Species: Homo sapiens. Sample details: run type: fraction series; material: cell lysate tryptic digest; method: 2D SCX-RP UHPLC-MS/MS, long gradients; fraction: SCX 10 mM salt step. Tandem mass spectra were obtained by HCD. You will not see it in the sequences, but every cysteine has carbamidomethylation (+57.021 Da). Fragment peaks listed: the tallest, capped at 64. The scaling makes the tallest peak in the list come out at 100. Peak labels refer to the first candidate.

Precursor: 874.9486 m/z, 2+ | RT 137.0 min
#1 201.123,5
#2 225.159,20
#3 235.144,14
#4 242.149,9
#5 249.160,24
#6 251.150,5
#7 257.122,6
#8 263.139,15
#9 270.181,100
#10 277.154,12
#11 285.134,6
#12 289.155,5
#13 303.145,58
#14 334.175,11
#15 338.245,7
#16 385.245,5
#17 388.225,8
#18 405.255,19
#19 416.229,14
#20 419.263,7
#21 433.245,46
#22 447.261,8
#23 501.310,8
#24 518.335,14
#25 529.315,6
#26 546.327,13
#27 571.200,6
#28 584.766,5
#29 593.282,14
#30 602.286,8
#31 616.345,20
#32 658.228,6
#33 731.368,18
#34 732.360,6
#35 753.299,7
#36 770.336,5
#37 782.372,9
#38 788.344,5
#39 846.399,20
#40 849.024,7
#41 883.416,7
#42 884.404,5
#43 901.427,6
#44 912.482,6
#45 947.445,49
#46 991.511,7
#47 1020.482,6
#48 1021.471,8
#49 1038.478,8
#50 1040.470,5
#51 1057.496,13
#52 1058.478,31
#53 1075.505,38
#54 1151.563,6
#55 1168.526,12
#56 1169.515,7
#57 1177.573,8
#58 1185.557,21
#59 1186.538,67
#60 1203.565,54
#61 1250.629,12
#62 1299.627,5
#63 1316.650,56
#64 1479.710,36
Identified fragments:
- y2 +HF, 303.145
- y3 +I, 416.229
- y4 +L, 529.315
- y5 +S, 616.345
- y6 +D, 731.368
- y7 +D, 846.399
- y8 +T, 947.445
- y9 +Q, 1075.505
- y10 +Q, 1203.565
- y10^2, 602.286
- y11 +I, 1316.650
- y12 +Y, 1479.710
- b3 +GLV, 270.181
- b4 +Y, 433.245
- b5 +I, 546.327
- y2-18, 285.134
- y9-18, 1057.496
- y9-17, 1058.478
- y10-18, 1185.557
- y10-17, 1186.538
- y10-18^2, 593.282
- y11-17, 1299.627
- a5, 518.335
- internal-SL, 201.123
- internal-VY-28, 235.144
- internal-IQ, 242.149
- internal-YI-28, 249.160
- internal-IH, 251.150
- internal-QQ, 257.122
- internal-VY, 263.139
- internal-YI, 277.154
Proposed peptide: GLVYIQQTDDSLIHF (near certain, 99%)
Modified residues: none; Molecular formula: C80H121N19O25; Monoisotopic mass: 1747.8781 Da; Precursor error: +2.6 ppm; Share of listed intensity explained: 76%; Bond coverage: 11 of 14; Organism: Homo sapiens; Neutral mass: 1747.883 Da; Residues the ladder does not order: G1-V3, H14-F15